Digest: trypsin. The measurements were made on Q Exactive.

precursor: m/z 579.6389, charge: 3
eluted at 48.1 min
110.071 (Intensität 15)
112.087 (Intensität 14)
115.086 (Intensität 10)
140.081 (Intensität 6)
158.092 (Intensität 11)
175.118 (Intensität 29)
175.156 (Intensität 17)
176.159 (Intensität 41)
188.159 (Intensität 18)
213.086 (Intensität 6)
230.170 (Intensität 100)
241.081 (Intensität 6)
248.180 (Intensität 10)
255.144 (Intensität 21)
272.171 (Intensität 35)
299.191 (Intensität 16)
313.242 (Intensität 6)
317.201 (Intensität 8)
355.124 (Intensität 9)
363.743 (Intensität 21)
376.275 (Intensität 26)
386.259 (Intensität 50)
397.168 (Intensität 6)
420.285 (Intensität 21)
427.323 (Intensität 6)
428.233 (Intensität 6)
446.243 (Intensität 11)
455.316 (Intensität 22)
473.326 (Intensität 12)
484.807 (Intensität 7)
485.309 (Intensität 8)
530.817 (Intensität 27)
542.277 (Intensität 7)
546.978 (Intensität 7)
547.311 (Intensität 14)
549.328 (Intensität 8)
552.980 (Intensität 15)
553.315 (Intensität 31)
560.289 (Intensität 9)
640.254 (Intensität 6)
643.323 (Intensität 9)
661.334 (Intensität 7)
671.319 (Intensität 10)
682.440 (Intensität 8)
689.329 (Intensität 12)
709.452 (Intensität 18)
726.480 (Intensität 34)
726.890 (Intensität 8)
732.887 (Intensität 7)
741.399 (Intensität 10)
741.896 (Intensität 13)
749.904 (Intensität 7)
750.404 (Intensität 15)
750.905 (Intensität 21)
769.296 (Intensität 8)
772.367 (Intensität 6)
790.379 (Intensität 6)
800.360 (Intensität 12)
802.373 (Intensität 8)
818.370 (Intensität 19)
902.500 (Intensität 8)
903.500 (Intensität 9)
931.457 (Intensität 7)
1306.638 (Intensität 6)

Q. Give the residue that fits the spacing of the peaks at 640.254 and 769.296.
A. Measured gap 129.042 versus residue mass 129.043: a match to glutamate (E).

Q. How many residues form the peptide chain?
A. The peptide has 10 residues.

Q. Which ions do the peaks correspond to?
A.
whole tag	230.170
y2	272.171
y4	726.480
y1	175.118
y4^2	363.743
y5^2	420.285
y2-NH3	255.144
y4-NH3	709.452
imm R-NH3	112.087
prec-H3PO4^3+i	547.311
b5-H3PO4	800.360
y1-NH3	158.092
b4-H3PO4	671.319
b4	769.296
y6^2+i	485.309
y7^2	549.328
prec-H3PO4^3	546.978
b3-H3PO4	542.277
y6^2	484.807
b1	397.168
b3	640.254
b2-H3PO4	428.233

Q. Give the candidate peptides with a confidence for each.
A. [+229.1629]-S[+79.9663]ENEELPK[+229.1629]PR
Probability correct: 99%

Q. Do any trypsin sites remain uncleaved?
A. No missed cleavages.